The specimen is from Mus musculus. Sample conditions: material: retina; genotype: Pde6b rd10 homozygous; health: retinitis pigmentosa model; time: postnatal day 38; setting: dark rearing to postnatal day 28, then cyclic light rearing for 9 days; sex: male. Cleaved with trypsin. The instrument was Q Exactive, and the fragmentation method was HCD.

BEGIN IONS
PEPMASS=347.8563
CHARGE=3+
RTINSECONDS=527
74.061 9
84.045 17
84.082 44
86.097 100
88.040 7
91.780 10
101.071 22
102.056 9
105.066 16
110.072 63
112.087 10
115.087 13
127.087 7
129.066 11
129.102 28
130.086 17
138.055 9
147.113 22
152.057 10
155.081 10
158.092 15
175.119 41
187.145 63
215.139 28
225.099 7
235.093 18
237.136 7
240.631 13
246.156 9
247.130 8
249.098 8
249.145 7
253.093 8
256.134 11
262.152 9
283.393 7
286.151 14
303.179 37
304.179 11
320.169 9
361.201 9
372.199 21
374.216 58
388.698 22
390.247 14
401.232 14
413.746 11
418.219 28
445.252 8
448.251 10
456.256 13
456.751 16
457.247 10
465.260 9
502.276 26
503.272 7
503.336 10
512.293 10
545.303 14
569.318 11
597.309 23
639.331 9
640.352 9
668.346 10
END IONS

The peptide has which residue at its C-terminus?
R (arginine).

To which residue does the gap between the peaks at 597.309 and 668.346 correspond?
Taking the difference yields 71.037, in agreement with alanine (A), residue mass 71.037.

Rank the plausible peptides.
GRTGPAGAAGAR (almost certain)

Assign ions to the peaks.
175.119  y1
246.156  y2
303.179  y3
374.216  y4
445.252  y5
502.276  y6
158.092  b3^2+
372.199  b4
597.309  b7
668.346  b8
286.151  y3-NH3
569.318  a7
640.352  a8
74.061  T immonium
112.087  R-NH3 immonium

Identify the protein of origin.
Collagen alpha-1(II) chain (Col2a1, P28481), residues 333 to 344.

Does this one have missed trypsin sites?
Uncut after R2; total 1.

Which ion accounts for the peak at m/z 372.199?
m/z 372.199 is identified as b4, representing the first 4 residues (GRTG), charge 1+.

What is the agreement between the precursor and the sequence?
Theoretical m/z 347.8565; mass error -0.4 ppm.